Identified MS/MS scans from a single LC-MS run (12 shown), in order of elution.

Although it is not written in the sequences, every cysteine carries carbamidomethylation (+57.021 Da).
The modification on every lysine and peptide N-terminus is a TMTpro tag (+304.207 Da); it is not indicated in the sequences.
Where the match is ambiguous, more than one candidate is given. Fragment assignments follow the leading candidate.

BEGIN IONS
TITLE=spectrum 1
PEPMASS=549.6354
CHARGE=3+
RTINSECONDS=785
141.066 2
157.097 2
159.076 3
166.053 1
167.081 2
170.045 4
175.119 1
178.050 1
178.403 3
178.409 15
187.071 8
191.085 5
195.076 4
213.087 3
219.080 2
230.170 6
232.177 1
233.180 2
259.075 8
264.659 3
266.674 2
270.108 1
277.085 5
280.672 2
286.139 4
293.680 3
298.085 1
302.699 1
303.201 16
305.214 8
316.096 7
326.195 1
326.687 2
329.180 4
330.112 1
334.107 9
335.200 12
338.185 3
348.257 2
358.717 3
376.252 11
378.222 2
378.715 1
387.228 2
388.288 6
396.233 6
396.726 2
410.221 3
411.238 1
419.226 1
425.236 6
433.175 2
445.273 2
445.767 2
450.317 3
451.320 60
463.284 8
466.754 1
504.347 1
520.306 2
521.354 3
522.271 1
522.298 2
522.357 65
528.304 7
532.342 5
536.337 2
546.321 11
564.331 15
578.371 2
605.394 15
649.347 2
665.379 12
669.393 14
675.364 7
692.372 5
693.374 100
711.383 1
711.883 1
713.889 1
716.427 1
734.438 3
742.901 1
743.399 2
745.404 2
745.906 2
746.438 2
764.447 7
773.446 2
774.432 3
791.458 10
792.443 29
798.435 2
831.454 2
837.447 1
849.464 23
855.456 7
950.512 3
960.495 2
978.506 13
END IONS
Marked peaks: 157.097 int. VG | 159.076 int. GE-CO | 187.071 int. GE | 191.085 int. M[Oxidation]A-CO | 219.080 int. M[Oxidation]A | 259.075 int. EM[Oxidation]-H2O | 277.085 int. EM[Oxidation] | 286.139 int. EVG | 303.201 y3-CH4SO++ | 305.214 cleaved tag | 316.096 int. GEM[Oxidation]-H2O | 326.687 y3-NH3++ | 334.107 int. GEM[Oxidation] | 335.200 y3++ | 348.257 a1 | 376.252 b1 | 419.226 y5-H2O++ | 433.175 int. VGEM[Oxidation] | 445.273 b2-H2O | 451.320 y1 | 463.284 b2 | 504.347 y2-H2O | 522.357 y2 | 528.304 parent-CH4SO+++ | 536.337 a3 | 546.321 b3-H2O | 564.331 b3 | 605.394 y3-CH4SO | 665.379 a4 | 669.393 y3 | 675.364 b4-H2O | 693.374 b4 | 734.438 y4-CH4SO | 764.447 a5 | 774.432 b5-H2O | 791.458 y5-CH4SO | 792.443 b5 | 798.435 y4 | 831.454 b6-H2O | 837.447 y5-H2O | 849.464 b6 | 855.456 y5 | 950.512 a7 | 960.495 b7-H2O | 978.506 b7
Sequence: ASTEVGEM[Oxidation]AK
Est. probability: 0.99
Elemental formula: C57[13C]14H121N13[15N]4O24S
Order not fixed by the main ion series: none

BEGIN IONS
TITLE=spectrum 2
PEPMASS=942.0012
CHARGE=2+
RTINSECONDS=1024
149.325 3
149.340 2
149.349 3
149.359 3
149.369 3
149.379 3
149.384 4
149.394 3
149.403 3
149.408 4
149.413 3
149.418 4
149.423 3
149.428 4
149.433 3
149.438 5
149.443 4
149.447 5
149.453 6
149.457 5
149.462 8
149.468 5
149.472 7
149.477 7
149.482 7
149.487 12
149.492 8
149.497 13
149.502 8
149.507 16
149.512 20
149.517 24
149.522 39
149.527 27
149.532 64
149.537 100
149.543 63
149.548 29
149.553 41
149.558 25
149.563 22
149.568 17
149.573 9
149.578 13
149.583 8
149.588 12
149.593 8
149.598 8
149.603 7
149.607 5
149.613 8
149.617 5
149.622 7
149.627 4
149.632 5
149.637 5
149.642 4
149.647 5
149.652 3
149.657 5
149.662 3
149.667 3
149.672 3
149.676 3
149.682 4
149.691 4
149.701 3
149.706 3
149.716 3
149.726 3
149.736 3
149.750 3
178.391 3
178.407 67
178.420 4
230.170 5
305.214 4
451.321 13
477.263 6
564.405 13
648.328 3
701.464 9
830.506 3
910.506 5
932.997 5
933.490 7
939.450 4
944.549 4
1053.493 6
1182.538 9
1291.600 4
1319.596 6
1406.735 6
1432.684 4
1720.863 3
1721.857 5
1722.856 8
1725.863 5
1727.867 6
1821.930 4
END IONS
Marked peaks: 305.214 cleaved tag | 451.321 y1 | 477.263 b2 | 564.405 y2 | 648.328 b4 | 701.464 y3 | 830.506 y4 | 932.997 parent-H2O++ | 933.490 parent-NH3++ | 939.450 b7 | 944.549 y5 | 1053.493 b8 | 1182.538 b9 | 1291.600 a10 | 1319.596 b10 | 1406.735 y10 | 1432.684 b11
Sequence: GDGNSGFNEHLK
Est. probability: 0.90
Elemental formula: C69[13C]14H129N19[15N]4O26
Order not fixed by the main ion series: G1-D2, G3-N4, S5-F7

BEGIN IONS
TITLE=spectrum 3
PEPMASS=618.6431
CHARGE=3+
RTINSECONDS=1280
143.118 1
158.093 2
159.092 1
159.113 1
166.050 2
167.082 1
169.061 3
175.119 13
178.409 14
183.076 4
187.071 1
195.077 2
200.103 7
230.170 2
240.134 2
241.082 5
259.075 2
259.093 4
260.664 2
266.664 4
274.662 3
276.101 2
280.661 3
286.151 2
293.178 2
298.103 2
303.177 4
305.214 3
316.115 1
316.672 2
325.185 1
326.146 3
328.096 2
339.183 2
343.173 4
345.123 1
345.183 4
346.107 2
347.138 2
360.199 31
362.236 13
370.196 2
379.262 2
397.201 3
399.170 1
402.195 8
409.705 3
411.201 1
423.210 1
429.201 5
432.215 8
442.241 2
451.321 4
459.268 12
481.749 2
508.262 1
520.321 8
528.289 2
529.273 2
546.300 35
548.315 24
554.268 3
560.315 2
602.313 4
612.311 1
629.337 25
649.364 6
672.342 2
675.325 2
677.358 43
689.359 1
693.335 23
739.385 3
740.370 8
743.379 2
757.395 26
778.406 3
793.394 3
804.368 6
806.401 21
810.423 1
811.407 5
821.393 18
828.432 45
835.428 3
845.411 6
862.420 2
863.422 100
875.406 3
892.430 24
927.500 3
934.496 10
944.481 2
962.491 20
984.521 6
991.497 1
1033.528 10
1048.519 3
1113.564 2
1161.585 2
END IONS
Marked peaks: 158.093 y1-NH3 | 159.092 W immonium | 169.061 int. EG-H2O | 175.119 y1 | 187.071 int. EG | 200.103 int. AQ | 241.082 int. EE-H2O | 259.093 int. EE | 276.101 int. QM[Oxidation] | 286.151 y2-NH3 | 298.103 int. EEG-H2O | 303.177 y2 | 305.214 cleaved tag | 316.115 int. EEG | 343.173 y3-NH3 | 347.138 int. AQM[Oxidation] | 360.199 y3 | 362.236 b1 | 402.195 y7-H2O++ | 411.201 y7++ | 442.241 y4-NH3 | 459.268 y4 | 520.321 a2 | 528.289 y5-H2O | 529.273 y5-NH3 | 546.300 y5 | 548.315 b2 | 629.337 y6-CH4SO | 649.364 a3 | 675.325 y6-H2O | 677.358 b3 | 693.335 y6 | 757.395 y7-CH4SO | 778.406 a4 | 804.368 y7-NH3 | 806.401 b4 | 821.393 y7 | 828.432 y8-CH4SO | 835.428 a5 | 845.411 b5-H2O | 863.422 b5 | 875.406 y8-NH3 | 892.430 y8 | 927.500 y9-CH4SO | 934.496 a6 | 944.481 b6-H2O | 962.491 b6 | 984.521 y10-CH4SO | 991.497 y9 | 1033.528 b7 | 1048.519 y10 | 1113.564 y11-CH4SO | 1161.585 b8
Sequence: GWEEGVAQM[Oxidation]SVGQR
Est. probability: 0.99
Elemental formula: C72[13C]7H125N21[15N]2O26S
Order not fixed by the main ion series: none

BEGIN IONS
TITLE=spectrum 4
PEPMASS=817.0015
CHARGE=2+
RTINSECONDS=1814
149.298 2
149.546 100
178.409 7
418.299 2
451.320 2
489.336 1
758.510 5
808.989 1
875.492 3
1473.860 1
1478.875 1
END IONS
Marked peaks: 418.299 b1 | 451.320 y1 | 489.336 b2 | 758.510 y4 | 875.492 b6
Sequence: LASQGNPPLK
Est. probability: 0.90
Elemental formula: C61[13C]14H127N15[15N]4O20
Order not fixed by the main ion series: S3-N6, P7-L9

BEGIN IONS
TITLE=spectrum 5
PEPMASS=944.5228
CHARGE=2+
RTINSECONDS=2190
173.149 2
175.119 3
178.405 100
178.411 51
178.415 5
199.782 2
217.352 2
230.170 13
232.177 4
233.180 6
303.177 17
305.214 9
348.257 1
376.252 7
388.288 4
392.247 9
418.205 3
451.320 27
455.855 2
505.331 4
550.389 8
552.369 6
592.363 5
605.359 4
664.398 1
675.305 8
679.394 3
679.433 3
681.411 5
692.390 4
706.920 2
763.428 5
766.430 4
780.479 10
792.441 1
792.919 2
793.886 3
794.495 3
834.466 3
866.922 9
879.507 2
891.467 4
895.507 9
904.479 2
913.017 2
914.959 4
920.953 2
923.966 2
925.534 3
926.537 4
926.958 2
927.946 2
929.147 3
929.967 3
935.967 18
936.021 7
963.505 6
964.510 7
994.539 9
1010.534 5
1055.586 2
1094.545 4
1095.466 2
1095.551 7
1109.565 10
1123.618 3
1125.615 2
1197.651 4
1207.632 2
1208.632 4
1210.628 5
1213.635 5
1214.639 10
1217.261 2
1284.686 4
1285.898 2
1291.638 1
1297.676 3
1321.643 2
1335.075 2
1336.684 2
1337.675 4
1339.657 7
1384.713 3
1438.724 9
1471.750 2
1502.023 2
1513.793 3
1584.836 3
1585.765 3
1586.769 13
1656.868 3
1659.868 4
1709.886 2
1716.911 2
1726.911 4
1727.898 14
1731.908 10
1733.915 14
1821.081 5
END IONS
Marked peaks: 305.214 cleaved tag | 348.257 a1 | 376.252 b1 | 451.320 y1 | 552.369 y2 | 605.359 b4 | 664.398 a5 | 681.411 y3 | 692.390 b5 | 763.428 b6 | 794.495 y4 | 834.466 b7 | 925.534 y5 | 963.505 b8 | 964.510 b8 isotope | 1094.545 b9 | 1125.615 y7 | 1207.632 b10 | 1336.684 b11
Sequence: ATGASAAEMIETK
Est. probability: 0.99
Elemental formula: C68[13C]14H140N16[15N]4O27S
Order not fixed by the main ion series: T2-A4

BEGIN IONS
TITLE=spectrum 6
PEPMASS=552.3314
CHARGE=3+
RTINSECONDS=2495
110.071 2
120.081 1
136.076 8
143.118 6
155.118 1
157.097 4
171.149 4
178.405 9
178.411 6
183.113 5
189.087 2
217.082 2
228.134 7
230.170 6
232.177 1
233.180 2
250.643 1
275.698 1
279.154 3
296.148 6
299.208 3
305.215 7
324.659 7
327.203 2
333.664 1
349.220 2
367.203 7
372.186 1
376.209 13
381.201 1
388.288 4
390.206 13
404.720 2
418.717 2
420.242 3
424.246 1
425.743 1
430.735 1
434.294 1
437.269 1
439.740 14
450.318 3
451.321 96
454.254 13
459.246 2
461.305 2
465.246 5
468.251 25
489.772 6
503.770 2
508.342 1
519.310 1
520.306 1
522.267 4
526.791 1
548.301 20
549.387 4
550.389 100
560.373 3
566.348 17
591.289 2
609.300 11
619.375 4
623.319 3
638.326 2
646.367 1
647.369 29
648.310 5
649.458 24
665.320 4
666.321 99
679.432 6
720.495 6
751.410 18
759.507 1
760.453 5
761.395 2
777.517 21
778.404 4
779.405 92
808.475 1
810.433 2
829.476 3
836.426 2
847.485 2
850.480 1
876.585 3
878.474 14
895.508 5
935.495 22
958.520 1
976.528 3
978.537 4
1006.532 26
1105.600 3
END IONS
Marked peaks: 157.097 int. VG | 228.134 int. VGA | 275.698 y2++ | 305.215 cleaved tag | 327.203 int. GIVG | 434.294 y1-NH3 | 451.321 y1 | 465.246 b1 | 522.267 b2 | 550.389 y2 | 591.289 b3-H2O | 609.300 b3 | 638.326 a4 | 648.310 b4-H2O | 649.458 y3 | 666.321 b4 | 720.495 y4 | 751.410 a5 | 761.395 b5-H2O | 777.517 y5 | 779.405 b5 | 850.480 a6 | 876.585 y6 | 878.474 b6 | 935.495 b7 | 978.537 a8 | 1006.532 b8 | 1105.600 b9
Sequence: CGSGIVGAVVK
Est. probability: 0.99
Elemental formula: C60[13C]14H129N15[15N]4O20S
Order not fixed by the main ion series: none
Probably co-isolated: DQVISELDK [z=3] - 548.301 b2 | 566.348 y2 | 647.369 b3 | 679.432 y3 | 760.453 b4 | 808.475 y4 | 847.485 b5 | 895.508 y5 | 976.528 b6

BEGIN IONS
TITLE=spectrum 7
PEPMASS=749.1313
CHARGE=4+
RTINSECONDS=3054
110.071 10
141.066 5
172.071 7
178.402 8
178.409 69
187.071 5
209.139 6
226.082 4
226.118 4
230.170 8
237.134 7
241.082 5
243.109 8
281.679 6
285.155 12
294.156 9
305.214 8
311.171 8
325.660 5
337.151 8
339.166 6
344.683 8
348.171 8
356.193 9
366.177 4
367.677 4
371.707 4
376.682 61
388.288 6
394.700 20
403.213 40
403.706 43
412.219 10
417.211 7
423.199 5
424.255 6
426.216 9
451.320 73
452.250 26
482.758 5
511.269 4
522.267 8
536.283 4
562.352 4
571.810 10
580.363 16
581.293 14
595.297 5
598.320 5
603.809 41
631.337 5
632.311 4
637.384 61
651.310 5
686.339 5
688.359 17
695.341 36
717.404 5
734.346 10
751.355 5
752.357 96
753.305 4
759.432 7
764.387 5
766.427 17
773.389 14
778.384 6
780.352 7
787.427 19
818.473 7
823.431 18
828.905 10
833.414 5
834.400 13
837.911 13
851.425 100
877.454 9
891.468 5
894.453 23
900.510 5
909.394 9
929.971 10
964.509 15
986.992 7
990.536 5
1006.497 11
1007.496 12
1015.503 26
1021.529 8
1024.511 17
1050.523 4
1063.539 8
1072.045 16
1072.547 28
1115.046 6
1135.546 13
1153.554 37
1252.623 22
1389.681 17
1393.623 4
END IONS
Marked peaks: 110.071 H immonium | 172.071 int. NG | 187.071 int. EG | 209.139 int. VH-CO | 237.134 int. VH | 243.109 int. GNA | 281.679 y2-H2O++ | 285.155 int. LGN | 294.156 int. GVH | 305.214 cleaved tag | 356.193 int. LGNA | 366.177 int. HVE | 423.199 int. EGVH | 424.255 a1 | 451.320 y1 | 452.250 b1 | 562.352 y2-H2O | 580.363 y2 | 581.293 b2 | 631.337 b3-CH4SO | 637.384 y3 | 686.339 y9-H2O++ | 688.359 b4-CH4SO | 695.341 b3 | 734.346 b4-H2O | 752.357 b4 | 764.387 y11-H2O++ | 766.427 y4 | 773.389 y11++ | 787.427 b5-CH4SO | 823.431 a5 | 828.905 y12-H2O++ | 833.414 b5-H2O | 834.400 b5-NH3 | 837.911 y12++ | 851.425 b5 | 877.454 y5-H2O | 894.453 y13++ | 900.510 b6-CH4SO | 929.971 y14++ | 964.509 b6 | 986.992 y15++ | 1006.497 y6-H2O | 1007.496 y6-H2O isotope | 1015.503 y16++ | 1021.529 b7 | 1024.511 y6 | 1063.539 y17-NH3++ | 1072.045 y17++ | 1072.547 y17++ isotope | 1135.546 y7-H2O | 1153.554 y7 | 1252.623 y8 | 1389.681 y9
Sequence: M[Oxidation]ENGVLGNALEGVHVEEEEGEK
Est. probability: 0.99
Elemental formula: C114[13C]14H207N29[15N]4O46S
Order not fixed by the main ion series: G12-V13

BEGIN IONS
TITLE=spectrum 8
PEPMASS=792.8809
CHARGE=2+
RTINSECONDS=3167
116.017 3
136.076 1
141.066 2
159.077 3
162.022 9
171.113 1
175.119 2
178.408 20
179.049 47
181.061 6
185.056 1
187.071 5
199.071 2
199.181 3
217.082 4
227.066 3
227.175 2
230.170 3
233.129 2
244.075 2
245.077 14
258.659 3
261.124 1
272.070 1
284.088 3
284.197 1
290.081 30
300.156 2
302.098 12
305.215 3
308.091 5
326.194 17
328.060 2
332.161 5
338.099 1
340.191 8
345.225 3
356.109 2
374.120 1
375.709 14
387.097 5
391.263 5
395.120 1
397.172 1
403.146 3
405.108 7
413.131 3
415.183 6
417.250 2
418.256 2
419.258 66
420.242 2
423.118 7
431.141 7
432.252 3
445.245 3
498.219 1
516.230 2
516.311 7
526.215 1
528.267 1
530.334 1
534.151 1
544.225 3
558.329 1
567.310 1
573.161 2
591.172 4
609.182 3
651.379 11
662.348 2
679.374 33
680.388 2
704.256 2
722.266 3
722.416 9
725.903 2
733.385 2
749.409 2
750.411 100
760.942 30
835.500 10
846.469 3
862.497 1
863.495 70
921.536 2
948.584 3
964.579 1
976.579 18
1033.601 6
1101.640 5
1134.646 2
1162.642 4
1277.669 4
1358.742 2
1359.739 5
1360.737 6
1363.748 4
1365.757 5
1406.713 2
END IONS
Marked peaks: 136.076 Y immonium | 159.077 int. GE-CO | 171.113 int. LG | 179.049 y1 | 187.071 int. GE | 199.181 int. LL-CO | 217.082 int. ED-CO | 227.066 int. ED-H2O | 227.175 int. LL | 233.129 int. PY-CO | 245.077 int. ED | 261.124 int. PY | 284.088 int. GED-H2O | 284.197 int. LLG | 290.081 y2-H2O | 300.156 int. LGE | 302.098 int. GED | 305.215 cleaved tag | 308.091 y2 | 332.161 int. PYA | 356.109 int. EDE-H2O | 374.120 int. EDE | 391.263 a1 | 405.108 y3-H2O | 415.183 int. LGED | 419.258 b1 | 423.118 y3 | 431.141 int. GEDE | 445.245 int. PYAL | 516.311 b2 | 534.151 y4-H2O | 558.329 int. PYALL | 591.172 y5-H2O | 609.182 y5 | 651.379 a3 | 662.348 b3-NH3 | 679.374 b3 | 704.256 y6-H2O | 722.266 y6 | 722.416 a4 | 733.385 b4-NH3 | 750.411 b4 | 835.500 a5 | 846.469 b5-NH3 | 863.495 b5 | 948.584 a6 | 976.579 b6 | 1033.601 b7 | 1134.646 a8 | 1162.642 b8 | 1277.669 b9 | 1406.713 b10
Sequence: NPYALLGEDEC
Est. probability: 0.99
Elemental formula: C62[13C]7H106N14[15N]2O24S
Order not fixed by the main ion series: none

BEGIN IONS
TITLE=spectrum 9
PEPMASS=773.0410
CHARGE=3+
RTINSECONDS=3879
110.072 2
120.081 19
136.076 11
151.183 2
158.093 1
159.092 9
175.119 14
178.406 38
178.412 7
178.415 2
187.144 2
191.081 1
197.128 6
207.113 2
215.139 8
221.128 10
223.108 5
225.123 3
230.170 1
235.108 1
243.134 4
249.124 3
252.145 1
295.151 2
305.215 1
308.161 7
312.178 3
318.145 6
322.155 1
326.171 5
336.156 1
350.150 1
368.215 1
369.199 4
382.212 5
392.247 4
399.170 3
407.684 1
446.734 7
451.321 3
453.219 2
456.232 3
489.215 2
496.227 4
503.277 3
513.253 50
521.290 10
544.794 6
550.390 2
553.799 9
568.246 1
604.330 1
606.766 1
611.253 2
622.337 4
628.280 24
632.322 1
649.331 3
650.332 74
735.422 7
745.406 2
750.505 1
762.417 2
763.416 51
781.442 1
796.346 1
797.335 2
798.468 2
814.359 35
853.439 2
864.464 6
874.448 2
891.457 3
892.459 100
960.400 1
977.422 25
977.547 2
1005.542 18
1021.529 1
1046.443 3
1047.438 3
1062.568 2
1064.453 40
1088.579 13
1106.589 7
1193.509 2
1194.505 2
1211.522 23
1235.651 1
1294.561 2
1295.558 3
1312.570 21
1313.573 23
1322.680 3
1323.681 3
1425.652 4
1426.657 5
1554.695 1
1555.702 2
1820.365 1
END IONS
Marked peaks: 110.072 H immonium | 120.081 F immonium | 136.076 Y immonium | 158.093 y1-NH3 | 159.092 W immonium | 175.119 y1 | 187.144 int. IT-CO | 197.128 int. IT-H2O | 207.113 int. FS-CO | 215.139 int. IT | 221.128 int. TF-CO | 225.123 int. EI-H2O | 235.108 int. FS | 243.134 int. EI | 249.124 int. TF | 295.151 y2-NH3 | 305.215 cleaved tag | 312.178 y2 | 318.145 int. TFS-H2O | 322.155 int. YW-CO | 336.156 int. TFS | 350.150 int. YW | 369.199 y3 | 392.247 b1 | 399.170 y7-NH3++ | 407.684 y7++ | 456.232 y4 | 489.215 y8++ | 496.227 y5-NH3 | 503.277 b2-H2O | 513.253 y5 | 521.290 b2 | 611.253 y6-NH3 | 622.337 a3 | 628.280 y6 | 632.322 b3-H2O | 650.332 b3 | 735.422 a4 | 745.406 b4-H2O | 763.416 b4 | 796.346 y7-H2O | 797.335 y7-NH3 | 814.359 y7 | 864.464 a5 | 874.448 b5-H2O | 892.459 b5 | 960.400 y8-NH3 | 977.422 y8 | 977.547 a6 | 1005.542 b6 | 1046.443 y9-H2O | 1047.438 y9-H2O isotope | 1064.453 y9 | 1088.579 b7-H2O | 1106.589 b7 | 1193.509 y10-H2O | 1194.505 y10-NH3 | 1211.522 y10 | 1235.651 b8-H2O | 1294.561 y11-H2O | 1295.558 y11-H2O isotope | 1312.570 y11 | 1313.573 y11 isotope | 1322.680 b9-H2O | 1323.681 b9-H2O isotope | 1425.652 y12 | 1426.657 y12 isotope | 1554.695 y13 | 1555.702 y13 isotope
Sequence: SEEIEITFSYWDGSGHR
Est. probability: 0.99
Elemental formula: C97[13C]7H150N24[15N]2O34
Order not fixed by the main ion series: none

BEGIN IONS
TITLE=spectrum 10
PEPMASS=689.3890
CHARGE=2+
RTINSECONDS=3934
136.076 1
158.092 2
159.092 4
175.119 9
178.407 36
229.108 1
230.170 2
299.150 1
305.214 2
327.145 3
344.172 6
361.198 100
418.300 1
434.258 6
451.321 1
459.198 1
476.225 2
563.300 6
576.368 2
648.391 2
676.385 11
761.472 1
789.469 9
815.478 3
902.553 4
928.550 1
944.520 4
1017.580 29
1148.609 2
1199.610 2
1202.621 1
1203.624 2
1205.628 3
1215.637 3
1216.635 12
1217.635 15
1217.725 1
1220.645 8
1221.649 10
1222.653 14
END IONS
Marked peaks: 158.092 y1-NH3 | 159.092 W immonium | 175.119 y1 | 305.214 cleaved tag | 344.172 y2-NH3 | 361.198 y2 | 434.258 b1 | 459.198 y3-NH3 | 476.225 y3 | 563.300 b2 | 648.391 a3 | 676.385 b3 | 761.472 a4 | 789.469 b4 | 815.478 y6 | 902.553 b5 | 944.520 y7 | 1017.580 b6
Sequence: EELLLDWR
Est. probability: 0.99
Elemental formula: C57[13C]7H101N13[15N]2O18
Order not fixed by the main ion series: none

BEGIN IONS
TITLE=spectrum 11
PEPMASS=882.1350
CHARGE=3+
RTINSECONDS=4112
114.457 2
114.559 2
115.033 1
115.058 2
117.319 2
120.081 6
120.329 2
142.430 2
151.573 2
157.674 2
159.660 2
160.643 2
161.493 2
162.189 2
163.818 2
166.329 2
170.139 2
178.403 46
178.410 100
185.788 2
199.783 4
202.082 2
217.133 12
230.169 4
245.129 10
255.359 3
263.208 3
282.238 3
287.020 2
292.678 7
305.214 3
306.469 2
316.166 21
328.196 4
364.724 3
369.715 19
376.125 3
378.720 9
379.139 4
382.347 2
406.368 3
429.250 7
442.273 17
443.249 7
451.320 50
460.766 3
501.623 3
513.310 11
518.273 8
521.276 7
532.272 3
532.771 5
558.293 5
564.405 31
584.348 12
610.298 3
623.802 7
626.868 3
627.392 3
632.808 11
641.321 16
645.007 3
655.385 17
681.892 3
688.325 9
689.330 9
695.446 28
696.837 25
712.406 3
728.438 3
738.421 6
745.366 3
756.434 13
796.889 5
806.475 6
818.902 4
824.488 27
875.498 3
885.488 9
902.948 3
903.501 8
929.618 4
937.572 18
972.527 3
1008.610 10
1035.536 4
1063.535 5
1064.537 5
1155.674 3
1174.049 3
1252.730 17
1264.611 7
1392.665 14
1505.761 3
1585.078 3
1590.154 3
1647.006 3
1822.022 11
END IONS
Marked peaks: 120.081 F immonium | 202.082 int. SN | 217.133 int. PF-CO | 245.129 int. PF | 292.678 b3++ | 305.214 cleaved tag | 316.166 int. PFA | 328.196 b4++ | 369.715 b5-H2O++ | 378.720 b5++ | 429.250 int. PFAL | 442.273 b1 | 443.249 b6-H2O++ | 451.320 y1 | 513.310 b2 | 532.272 b7++ | 558.293 int. PFALE | 564.405 y2 | 584.348 b3 | 623.802 b9-H2O++ | 626.868 y8++ | 627.392 a4 | 632.808 b9++ | 655.385 b4 | 681.892 y9-H2O++ | 688.325 b10-NH3++ | 689.330 int. PFALEM | 695.446 y3 | 696.837 b10++ | 728.438 a5 | 738.421 b5-H2O | 745.366 b11++ | 756.434 b5 | 806.475 y4-H2O | 818.902 b12++ | 824.488 y4 | 885.488 b6-H2O | 903.501 b6 | 937.572 y5 | 1008.610 y6 | 1035.536 a7 | 1063.535 b7 | 1064.537 b7 isotope | 1155.674 y7 | 1252.730 y8 | 1264.611 b9 | 1392.665 b10
Sequence: HAAATFCSNQPFALEMIK
Est. probability: 0.99
Elemental formula: C106[13C]14H188N26[15N]4O32S2
Order not fixed by the main ion series: S8-N9

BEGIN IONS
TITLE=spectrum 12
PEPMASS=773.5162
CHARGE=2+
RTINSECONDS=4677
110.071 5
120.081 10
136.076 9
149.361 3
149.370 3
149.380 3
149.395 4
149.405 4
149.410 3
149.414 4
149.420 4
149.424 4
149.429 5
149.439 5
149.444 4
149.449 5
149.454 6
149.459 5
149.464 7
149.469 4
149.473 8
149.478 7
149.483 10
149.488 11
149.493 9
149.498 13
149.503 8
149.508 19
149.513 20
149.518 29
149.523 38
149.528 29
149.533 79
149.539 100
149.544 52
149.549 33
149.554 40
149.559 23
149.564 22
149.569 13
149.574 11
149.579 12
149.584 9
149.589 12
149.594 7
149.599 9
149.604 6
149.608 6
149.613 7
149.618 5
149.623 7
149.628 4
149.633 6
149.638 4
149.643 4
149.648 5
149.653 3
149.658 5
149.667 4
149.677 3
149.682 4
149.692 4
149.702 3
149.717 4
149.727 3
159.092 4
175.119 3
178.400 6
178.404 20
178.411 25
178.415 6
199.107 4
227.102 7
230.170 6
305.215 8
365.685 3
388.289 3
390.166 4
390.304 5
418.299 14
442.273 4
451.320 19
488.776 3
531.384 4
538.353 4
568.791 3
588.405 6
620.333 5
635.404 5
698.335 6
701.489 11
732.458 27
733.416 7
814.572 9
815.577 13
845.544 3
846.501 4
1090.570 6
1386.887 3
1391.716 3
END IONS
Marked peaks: 305.215 cleaved tag | 390.304 a1 | 418.299 b1 | 451.320 y1 | 531.384 b2 | 538.353 y2 | 588.405 b3 | 635.404 y3 | 701.489 b4 | 732.458 y4 | 814.572 b5 | 845.544 y5
Sequence: ILGILPPSK
Est. probability: 0.90
Elemental formula: C61[13C]14H130N12[15N]4O17
Order not fixed by the main ion series: none

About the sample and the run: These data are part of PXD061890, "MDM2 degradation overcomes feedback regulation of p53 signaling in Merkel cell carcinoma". The sample under study is from Homo sapiens. The protease here was trypsin. Instrument: Orbitrap Fusion Lumos, HCD.